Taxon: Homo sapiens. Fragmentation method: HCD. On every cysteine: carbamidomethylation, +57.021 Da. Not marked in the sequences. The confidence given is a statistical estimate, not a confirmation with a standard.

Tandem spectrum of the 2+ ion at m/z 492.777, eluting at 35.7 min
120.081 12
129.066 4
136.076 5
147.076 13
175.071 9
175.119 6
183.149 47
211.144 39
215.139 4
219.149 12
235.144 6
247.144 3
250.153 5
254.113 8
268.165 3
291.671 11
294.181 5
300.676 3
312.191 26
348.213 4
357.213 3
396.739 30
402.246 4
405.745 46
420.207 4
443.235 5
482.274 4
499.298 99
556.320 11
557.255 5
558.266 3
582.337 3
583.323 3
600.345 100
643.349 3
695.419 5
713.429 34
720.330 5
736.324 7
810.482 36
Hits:
1. SSPLTPLNR | 0.99
Elemental formula: C42H73N13O14
Calculated monoisotopic mass: 983.5400 Da
Protein match: Arf-GAP with dual PH domain-containing protein 2 (ADAP2, Q9NPF8)
Taxon: Homo sapiens
Observed mass: 983.539 Da
Order not shown by the fragments: L7-N8
Peaks accounted for:
120.081 12 ?
129.066 4 ?
136.076 5 ?
147.076 13 a(2)
175.071 9 b(2)
175.119 6 y(1)
183.149 47 int(PL-CO)
211.144 39 int(PL)
215.139 4 int(LT)
219.149 12 ?
235.144 6 ?
247.144 3 ?
250.153 5 y(4) 2+
254.113 8 b(3)-H2O
268.165 3 ?
291.671 11 y(5)-H2O 2+
294.181 5 int(PLT-H2O)
300.676 3 y(5) 2+
312.191 26 int(PLT)
348.213 4 y(6)-H2O 2+
357.213 3 ?
396.739 30 y(7)-H2O 2+
402.246 4 y(3)
405.745 46 y(7) 2+
420.207 4 ?
443.235 5 ?
482.274 4 y(4)-NH3
499.298 99 y(4)
556.320 11 ?
557.255 5 ?
558.266 3 ?
582.337 3 y(5)-H2O
583.323 3 y(5)-NH3
600.345 100 y(5)
643.349 3 ?
695.419 5 y(6)-H2O
713.429 34 y(6)
720.330 5 ?
736.324 7 ?
810.482 36 y(7)